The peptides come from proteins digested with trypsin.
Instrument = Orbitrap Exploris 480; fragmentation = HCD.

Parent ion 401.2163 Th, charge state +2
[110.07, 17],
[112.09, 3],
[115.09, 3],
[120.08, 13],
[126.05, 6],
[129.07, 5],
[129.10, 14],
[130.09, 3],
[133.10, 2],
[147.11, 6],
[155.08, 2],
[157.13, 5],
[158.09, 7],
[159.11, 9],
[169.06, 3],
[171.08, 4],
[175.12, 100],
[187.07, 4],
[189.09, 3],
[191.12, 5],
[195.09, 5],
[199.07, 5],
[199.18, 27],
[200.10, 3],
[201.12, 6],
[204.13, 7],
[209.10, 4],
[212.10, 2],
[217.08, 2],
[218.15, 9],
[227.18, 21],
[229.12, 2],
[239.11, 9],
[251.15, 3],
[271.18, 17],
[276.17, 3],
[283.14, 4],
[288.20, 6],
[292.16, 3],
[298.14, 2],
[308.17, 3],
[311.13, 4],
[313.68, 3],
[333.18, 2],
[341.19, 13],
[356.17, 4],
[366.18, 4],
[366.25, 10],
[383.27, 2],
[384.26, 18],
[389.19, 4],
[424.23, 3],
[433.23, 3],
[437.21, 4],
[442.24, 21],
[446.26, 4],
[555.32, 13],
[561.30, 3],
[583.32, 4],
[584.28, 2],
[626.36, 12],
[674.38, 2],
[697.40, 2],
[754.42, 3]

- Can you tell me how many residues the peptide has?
  7 residues long.

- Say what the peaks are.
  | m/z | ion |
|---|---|
| 147.11 | y1 +K |
| 218.15 | y2 +A |
| 446.26 | y4 +DI |
| 583.32 | y5 +H |
| 292.16 | y5++ |
| 356.17 | b3 +FAH |
| 584.28 | b5 +DI |
| 129.10 | y1-H2O |
| 130.09 | y1-NH3 |
| 201.12 | y2-NH3 |
| 191.12 | a2 |
| 110.07 | imm(H) |
| 120.08 | imm(F) |

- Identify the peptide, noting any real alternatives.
  FAHDIAK (confidence 90%)
Likely interfering peptide: ESVEGAAITHGK, 3+, precursor 400.21. Ions: y2 204.13, b2 217.08, y3 341.19, y4 442.24, y5 555.32, y6 626.36, y7 697.40, y8 754.42